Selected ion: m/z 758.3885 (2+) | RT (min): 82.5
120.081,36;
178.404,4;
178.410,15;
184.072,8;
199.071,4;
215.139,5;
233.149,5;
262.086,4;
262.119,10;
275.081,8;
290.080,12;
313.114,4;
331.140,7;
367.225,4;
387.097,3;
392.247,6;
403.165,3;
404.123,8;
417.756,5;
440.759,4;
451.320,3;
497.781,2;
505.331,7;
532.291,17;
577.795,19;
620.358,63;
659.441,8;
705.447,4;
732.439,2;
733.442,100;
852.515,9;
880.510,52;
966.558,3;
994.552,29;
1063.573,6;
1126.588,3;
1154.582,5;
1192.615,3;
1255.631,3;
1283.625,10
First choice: [TMTpro]-SLDLFNC[Carbamidomethyl]EIT
Match confidence: 99%
Molecular formula: C60[13C]7H107N13[15N]2O22S
Precursor mass error: +0.9 ppm
Share of listed intensity explained: 76%
Cleavages seen: 8 of 9
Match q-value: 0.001
From protein: Acidic leucine-rich nuclear phosphoprotein 32 family member E (ANP32E, Q9BTT0)
Termini: one end was not made by the enzyme
Stretches of unproven order: I9-T10
Fragment matches: 233.149 -> y2+, 392.247 -> b1+, 505.331 -> b2+, 620.358 -> b3+, 733.442 -> b4+, 880.510 -> b5+, 994.552 -> b6+, 1154.582 -> b7+, 1283.625 -> b8+, 215.139 -> y2-H2O+, 705.447 -> a4+, 852.515 -> a5+, 966.558 -> a6+, 1126.588 -> a7+, 1255.631 -> a8+, 262.086 -> int C[Carbamidomethyl]E-CO, 262.119 -> int FN, 275.081 -> int NC[Carbamidomethyl], 290.080 -> int C[Carbamidomethyl]E, 403.165 -> int C[Carbamidomethyl]EI, 404.123 -> int NC[Carbamidomethyl]E, 120.081 -> imm F

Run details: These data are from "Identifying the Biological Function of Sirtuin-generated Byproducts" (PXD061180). Species sampled: Homo sapiens. Conditions of this sample: strain: HCT116; material: cell lysate; extract: soluble fraction after 48-58 °C heat gradient; multiplexed treatments: water control, O-acetyl-ADP-ribose, ADP-ribose, nicotinamide, NAD, AMP (1 mM each). Peptides were produced with trypsin as the protease. MS2 spectra: HCD, acquired on Orbitrap Fusion Lumos.